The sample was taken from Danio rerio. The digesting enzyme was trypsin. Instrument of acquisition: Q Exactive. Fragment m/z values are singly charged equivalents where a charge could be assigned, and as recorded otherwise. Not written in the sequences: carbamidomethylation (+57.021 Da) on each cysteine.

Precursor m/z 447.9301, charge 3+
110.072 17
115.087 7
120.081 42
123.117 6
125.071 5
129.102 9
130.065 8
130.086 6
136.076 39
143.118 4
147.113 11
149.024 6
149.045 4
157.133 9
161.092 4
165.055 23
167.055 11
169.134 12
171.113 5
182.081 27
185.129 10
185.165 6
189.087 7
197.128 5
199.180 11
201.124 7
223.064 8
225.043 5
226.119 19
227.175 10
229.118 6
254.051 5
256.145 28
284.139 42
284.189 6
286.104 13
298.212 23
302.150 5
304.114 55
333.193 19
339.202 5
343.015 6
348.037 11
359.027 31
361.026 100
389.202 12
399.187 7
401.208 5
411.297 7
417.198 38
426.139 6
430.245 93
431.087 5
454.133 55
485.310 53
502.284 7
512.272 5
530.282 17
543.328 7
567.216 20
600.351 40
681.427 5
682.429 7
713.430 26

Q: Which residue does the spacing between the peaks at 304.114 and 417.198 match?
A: A difference of 113.084 is observed; it matches leucine or isoleucine (L/I), residue mass 113.084.

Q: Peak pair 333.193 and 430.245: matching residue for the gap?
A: They sit 97.052 apart, and that matches proline (P) (residue mass 97.053).

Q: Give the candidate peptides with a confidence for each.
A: TSDLIVLGLPWK
Probability correct: 0.99

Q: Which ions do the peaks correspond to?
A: {"129.102": "y1-H2O", "130.086": "y1-NH3", "147.113": "y1", "161.092": "a2", "189.087": "b2", "286.104": "b3-H2O", "304.114": "b3", "333.193": "y2", "389.202": "a4", "399.187": "b4-H2O", "417.198": "b4", "430.245": "y3", "502.284": "a5", "512.272": "b5-H2O", "530.282": "b5", "543.328": "y4", "600.351": "y5", "713.430": "y6"}

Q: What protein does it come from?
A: TAR DNA-binding protein 43 isoform X1 (tardbpb, A0AC58JQD8), residues 109 to 120 (other genes whose proteins hold it: 1).

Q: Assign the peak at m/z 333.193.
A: m/z 333.193 is due to y2, that is, the last 2 residues (WK), charge 1+.

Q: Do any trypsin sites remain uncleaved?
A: No, none.